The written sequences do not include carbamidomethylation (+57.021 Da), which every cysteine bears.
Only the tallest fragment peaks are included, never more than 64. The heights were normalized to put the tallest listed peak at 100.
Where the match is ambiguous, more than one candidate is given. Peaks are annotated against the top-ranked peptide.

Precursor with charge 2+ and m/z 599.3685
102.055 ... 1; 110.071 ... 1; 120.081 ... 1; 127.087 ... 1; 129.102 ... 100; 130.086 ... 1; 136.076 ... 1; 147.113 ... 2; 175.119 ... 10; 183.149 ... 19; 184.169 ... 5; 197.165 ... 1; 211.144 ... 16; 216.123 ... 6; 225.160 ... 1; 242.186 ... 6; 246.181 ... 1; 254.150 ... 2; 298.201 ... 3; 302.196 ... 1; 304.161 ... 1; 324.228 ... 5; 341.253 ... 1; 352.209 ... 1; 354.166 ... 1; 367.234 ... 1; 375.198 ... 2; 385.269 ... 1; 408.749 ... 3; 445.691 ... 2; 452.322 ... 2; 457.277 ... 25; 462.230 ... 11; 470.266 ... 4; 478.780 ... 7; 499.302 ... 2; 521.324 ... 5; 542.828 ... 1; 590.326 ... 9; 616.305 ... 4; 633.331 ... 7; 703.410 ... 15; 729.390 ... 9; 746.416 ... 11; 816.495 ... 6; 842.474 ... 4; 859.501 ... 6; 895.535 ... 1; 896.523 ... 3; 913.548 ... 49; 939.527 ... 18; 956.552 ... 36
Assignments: 175.119 y1+ +R; 304.161 y2+ +E; 375.198 y3+ +A; 462.230 y4+ +S; 590.326 y5+ +K; 703.410 y6+ +L; 352.209 y6++; 816.495 y7+ +L; 408.749 y7++; 913.548 y8+ +P; 457.277 y8++; 521.324 y9++ +K; 895.535 y8-H2O+; 896.523 y8-NH3+; 129.102 a1+; 183.149 int. PL-CO; 211.144 int. PL; 242.186 int. LK; 324.228 int. PLL; 452.322 int. KPLL; 102.055 immonium E
Best match: [Carbamyl]-IKPLLKSAER
Certainty: 98%
Precursor error: -1.4 ppm
Protein: Myosin-7 (MYH7, P12883)
Order not shown by the fragments: none

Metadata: Species of origin: Homo sapiens. Sample conditions: clinical group: histologically normal; time: adult; material: esophagus; extract: SDS-PAGE gel protein fractionation; method: gel fractionation, LTQ Orbitrap Velos; fraction: 23. Digestion protease: trypsin. Peptide fragmentation: HCD.